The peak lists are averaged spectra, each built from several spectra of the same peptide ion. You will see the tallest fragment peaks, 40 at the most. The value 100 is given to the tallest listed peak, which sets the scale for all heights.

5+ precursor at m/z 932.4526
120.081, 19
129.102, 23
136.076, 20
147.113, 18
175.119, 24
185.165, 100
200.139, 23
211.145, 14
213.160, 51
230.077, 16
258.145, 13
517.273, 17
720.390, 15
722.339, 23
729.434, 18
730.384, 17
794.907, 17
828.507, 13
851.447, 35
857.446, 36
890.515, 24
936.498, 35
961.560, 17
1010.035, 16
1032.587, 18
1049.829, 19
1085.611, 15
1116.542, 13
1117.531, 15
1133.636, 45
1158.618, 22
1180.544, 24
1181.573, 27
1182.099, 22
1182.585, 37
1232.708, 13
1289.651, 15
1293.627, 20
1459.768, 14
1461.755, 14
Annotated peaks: 175.119 (y1), 200.139 (a2), 1049.829 (y26^3+), 120.081 (imm(F))
Potential peptides:
* NLNALAPLINEFNSPQC[Carbamidomethyl]MLC[Carbamidomethyl]TDDRNPWEIAHEGHIDALIR, 0.60

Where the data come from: The sample was sourced from Escherichia coli. Spectra were acquired by HCD fragmentation.